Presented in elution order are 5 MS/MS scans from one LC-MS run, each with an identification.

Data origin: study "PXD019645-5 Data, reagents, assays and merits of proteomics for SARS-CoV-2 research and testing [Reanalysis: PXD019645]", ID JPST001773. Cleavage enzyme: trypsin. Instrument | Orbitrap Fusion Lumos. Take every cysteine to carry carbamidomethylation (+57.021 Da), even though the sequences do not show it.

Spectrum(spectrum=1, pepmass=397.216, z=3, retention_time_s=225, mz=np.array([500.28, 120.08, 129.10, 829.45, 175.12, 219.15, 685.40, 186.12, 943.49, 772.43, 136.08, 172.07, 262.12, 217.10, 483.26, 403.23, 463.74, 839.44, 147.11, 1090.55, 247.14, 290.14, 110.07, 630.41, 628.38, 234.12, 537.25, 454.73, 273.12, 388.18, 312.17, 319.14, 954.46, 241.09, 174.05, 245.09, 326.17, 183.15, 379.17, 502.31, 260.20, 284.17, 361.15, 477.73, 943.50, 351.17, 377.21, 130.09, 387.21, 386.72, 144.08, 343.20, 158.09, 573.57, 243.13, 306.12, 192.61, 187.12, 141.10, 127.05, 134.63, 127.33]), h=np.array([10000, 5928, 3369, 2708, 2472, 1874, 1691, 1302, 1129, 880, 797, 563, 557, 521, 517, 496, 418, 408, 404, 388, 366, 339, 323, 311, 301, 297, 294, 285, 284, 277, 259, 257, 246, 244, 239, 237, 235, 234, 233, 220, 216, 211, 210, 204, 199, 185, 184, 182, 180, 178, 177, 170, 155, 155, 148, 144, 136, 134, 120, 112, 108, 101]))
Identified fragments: y1 175.12, y2 290.14, y3 403.23, y4 500.28, y5 628.38, y6 685.40, y7 772.43, y7^2+ 386.72, y8 829.45, y9 943.50, y10 1090.55, b2 247.14, y1-NH3 158.09, y2-NH3 273.12, y4-NH3 483.26, y9-NH3^2+ 463.74, a2 219.15, int. NG-CO 144.08, int. NG 172.07, int. GK 186.12, int. FN-CO 234.12, int. FN 262.12, int. FNG 319.14, int. PID 326.17, immonium F 120.08
Best candidate: VFNGSGKPIDR (confidence 0.99)
Modifications: none
Theoretical neutral mass: 1188.6251 Da
Precursor neutral mass: 1188.626 Da

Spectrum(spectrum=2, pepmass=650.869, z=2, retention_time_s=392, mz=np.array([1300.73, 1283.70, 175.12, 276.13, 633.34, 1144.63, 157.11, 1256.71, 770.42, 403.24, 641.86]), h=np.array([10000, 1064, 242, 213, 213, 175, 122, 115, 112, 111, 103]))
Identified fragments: y1 175.12, y11 1144.63, b7 770.42, y1-H2O 157.11, precursor-H2O^2+ 641.86, precursor 1300.73
Best candidate: RQGEVTVLSVGR (confidence 0.90)
Modifications: none
Theoretical neutral mass: 1299.7259 Da
Precursor neutral mass: 1299.723 Da

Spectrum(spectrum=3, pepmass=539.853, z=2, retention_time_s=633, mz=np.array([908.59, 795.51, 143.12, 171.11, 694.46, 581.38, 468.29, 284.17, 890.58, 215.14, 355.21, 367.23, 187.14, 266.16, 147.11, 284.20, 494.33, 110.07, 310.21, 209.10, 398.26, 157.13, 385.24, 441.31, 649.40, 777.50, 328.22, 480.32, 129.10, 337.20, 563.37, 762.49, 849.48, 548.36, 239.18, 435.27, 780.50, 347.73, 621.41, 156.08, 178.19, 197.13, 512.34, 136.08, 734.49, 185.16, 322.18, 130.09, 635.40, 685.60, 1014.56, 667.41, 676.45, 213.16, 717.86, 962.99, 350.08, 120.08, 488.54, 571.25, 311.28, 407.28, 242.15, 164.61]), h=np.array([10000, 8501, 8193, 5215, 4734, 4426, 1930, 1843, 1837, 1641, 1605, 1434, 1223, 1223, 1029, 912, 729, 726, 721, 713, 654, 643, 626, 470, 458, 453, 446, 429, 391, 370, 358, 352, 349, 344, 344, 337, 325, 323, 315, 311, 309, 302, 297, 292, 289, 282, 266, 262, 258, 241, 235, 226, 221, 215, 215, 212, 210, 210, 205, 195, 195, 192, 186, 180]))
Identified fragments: y1 147.11, y2 284.17, y3 355.21, y4 468.29, y5 581.38, y6 694.46, y6^2+ 347.73, y7 795.51, y7^2+ 398.26, y8 908.59, b2 171.11, b3 284.20, b4 385.24, y1-H2O 129.10, y1-NH3 130.09, y2-H2O 266.16, y3-H2O 337.20, y7-H2O 777.50, y8-H2O 890.58, b4-H2O 367.23, b5-H2O 480.32, a2 143.12, int. VL-CO 185.16, int. LT-CO 187.14, int. LT-H2O 197.13, int. AH 209.10, int. VL 213.16, int. LT 215.14, int. LTI-H2O 310.21, int. LTI 328.22, int. LLAH 435.27, int. LTIL 441.31, immonium H 110.07
Best candidate: AVLTILLAHK (confidence 0.99)
Modifications: none
Theoretical neutral mass: 1077.6910 Da
Precursor neutral mass: 1077.691 Da

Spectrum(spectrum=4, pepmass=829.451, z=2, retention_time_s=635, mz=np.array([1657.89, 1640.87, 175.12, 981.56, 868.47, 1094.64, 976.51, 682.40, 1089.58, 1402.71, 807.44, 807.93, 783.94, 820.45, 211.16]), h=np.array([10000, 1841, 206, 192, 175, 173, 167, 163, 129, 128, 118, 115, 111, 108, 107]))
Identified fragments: y1 175.12, y8 976.51, y9 1089.58, y12 1402.71, b6 682.40, b7 868.47, b8 981.56, b9 1094.64, precursor-H2O^2+ 820.45, precursor 1657.89
Best candidate: RVNQAIWLLCTGAR (confidence 0.90)
Modifications: only the fixed ones
Theoretical neutral mass: 1656.8882 Da
Precursor neutral mass: 1656.887 Da

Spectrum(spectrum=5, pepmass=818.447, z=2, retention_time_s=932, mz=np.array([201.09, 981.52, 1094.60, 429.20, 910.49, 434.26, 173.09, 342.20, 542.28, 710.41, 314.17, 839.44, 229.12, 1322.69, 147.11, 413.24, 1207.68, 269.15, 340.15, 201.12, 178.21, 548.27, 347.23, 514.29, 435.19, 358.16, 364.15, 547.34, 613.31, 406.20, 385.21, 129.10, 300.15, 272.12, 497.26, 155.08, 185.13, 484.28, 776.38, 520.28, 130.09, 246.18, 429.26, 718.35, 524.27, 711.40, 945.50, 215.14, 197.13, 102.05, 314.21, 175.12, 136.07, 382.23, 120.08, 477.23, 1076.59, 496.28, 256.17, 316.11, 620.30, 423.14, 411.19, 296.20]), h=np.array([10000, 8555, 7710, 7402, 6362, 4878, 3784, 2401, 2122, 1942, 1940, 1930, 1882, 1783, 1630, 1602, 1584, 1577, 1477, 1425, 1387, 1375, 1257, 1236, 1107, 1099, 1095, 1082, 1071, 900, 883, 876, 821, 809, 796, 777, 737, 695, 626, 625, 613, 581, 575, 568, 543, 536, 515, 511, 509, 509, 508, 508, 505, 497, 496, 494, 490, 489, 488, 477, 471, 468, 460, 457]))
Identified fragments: y1 147.11, y2 246.18, y3 347.23, y4 434.26, y5 547.34, y6 710.41, y7 839.44, y8 910.49, y9 981.52, y10 1094.60, y11 1207.68, b2 201.09, b3 314.17, b4 429.20, b5 542.28, y1-H2O 129.10, y1-NH3 130.09, y10-H2O 1076.59, b4-H2O 411.19, b5-H2O 524.27, a2 173.09, a5 514.29, int. LA 185.13, int. IS 201.12, int. ID 229.12, int. LAA 256.17, int. AAE 272.12, int. EID-H2O 340.15, int. IDI 342.20, int. EID 358.16, int. AEY 364.15, int. LAAE 385.21, int. EYI 406.20, int. DILA 413.24, int. AAEY 435.19, int. AEYI 477.23, immonium E 102.05, immonium Y 136.07
Best candidate: AEIDILAAEYISTVK (confidence 0.99)
Modifications: none
Theoretical neutral mass: 1634.8767 Da
Precursor neutral mass: 1634.879 Da